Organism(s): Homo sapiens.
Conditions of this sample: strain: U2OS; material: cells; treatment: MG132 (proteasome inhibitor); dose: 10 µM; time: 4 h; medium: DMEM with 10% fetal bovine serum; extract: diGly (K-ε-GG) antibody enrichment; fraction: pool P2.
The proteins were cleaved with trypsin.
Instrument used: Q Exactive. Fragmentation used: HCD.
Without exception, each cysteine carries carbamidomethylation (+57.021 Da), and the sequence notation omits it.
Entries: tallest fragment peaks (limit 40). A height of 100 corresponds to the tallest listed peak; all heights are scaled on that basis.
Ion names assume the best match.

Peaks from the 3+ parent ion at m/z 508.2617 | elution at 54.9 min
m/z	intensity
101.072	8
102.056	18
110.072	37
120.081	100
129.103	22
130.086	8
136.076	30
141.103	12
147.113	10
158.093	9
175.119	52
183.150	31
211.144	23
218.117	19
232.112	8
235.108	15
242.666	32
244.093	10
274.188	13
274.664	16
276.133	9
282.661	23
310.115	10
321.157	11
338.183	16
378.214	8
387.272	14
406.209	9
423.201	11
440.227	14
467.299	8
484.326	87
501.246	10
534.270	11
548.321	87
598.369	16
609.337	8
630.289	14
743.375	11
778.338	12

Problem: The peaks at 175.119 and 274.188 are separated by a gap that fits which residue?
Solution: The separation is 99.069, consistent with valine (V) at residue mass 99.068.

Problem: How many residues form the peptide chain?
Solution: Length: 11 residues.

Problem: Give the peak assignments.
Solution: imm. F = 120.081 | y4+ = 484.326 | y1+ = 175.119 | y4++ = 242.666 | int PL-CO = 183.150 | imm. Y = 136.076 | int PL = 211.144 | imm. E = 102.056 | y5+ = 598.369 | y3+ = 387.272 | y2+ = 274.188 | b5+ = 778.338 | b3+ = 534.270 | y1-NH3+ = 158.093 | b2+ = 406.209 | y4-NH3+ = 467.299 | imm. Q = 101.072 | a2+ = 378.214

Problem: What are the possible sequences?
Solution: K[+114.0429]YQEDFNPLVR 99%

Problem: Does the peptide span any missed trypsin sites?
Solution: None.

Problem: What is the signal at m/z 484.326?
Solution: The peak at m/z 484.326 belongs to y4+, i.e. the last 4 residues (PLVR), charge 1+.